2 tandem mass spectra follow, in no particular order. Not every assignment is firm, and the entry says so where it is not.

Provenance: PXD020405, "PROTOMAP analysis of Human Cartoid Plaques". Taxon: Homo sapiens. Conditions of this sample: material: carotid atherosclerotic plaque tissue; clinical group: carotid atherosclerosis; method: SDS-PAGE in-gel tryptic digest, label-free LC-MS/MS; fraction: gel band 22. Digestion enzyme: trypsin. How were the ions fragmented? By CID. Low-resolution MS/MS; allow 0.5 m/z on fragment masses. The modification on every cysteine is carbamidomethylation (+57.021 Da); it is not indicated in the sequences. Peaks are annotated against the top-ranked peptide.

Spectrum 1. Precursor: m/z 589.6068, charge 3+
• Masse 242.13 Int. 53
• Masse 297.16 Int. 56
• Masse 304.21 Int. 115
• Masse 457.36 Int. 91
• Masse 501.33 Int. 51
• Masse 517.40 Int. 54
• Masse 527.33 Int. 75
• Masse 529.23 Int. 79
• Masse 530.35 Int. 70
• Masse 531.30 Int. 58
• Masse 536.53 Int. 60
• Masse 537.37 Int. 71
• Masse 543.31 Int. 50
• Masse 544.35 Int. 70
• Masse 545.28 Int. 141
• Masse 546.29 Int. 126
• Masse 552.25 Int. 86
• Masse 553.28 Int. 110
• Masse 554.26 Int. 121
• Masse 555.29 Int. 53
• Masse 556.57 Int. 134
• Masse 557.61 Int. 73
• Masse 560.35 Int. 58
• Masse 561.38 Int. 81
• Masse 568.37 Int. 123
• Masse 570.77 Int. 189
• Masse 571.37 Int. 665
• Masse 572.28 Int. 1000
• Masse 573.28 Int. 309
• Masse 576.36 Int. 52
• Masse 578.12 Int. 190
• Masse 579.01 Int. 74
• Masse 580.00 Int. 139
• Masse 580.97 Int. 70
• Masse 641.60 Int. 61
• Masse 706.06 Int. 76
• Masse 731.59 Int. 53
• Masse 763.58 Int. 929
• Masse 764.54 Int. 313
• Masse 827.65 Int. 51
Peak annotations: 242.13 b3 | 304.21 y5^2 | 545.28 b10^2 or y10-H2O^2 | 552.25 y15^3 | 554.26 y10^2 | 706.06 y12^2 | 763.58 y13^2 | 827.65 y15^2
Peptide matches: {"IAGDM[Oxidation]RATCPAFNGNR": 0.75}

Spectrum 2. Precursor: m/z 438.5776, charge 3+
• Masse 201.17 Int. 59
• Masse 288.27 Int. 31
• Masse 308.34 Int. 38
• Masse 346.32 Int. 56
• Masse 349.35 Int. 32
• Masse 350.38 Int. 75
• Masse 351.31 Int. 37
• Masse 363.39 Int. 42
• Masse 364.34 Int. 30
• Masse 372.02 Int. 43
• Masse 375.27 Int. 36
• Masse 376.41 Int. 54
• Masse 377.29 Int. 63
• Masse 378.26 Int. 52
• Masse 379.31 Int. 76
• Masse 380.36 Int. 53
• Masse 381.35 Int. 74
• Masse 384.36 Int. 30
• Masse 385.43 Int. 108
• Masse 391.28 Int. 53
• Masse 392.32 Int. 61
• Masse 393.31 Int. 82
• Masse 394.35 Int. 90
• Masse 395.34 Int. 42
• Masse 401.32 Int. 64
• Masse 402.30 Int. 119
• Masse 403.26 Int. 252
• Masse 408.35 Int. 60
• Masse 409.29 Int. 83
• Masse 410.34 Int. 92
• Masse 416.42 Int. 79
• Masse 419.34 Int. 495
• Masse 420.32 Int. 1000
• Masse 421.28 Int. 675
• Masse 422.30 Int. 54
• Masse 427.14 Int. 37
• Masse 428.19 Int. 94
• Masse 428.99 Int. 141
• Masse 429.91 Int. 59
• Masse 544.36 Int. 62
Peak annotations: 393.31 b8^2 | 403.26 b4
Peptide matches: {"[Acetyl]-MGGDLVLGLGALR": 0.30}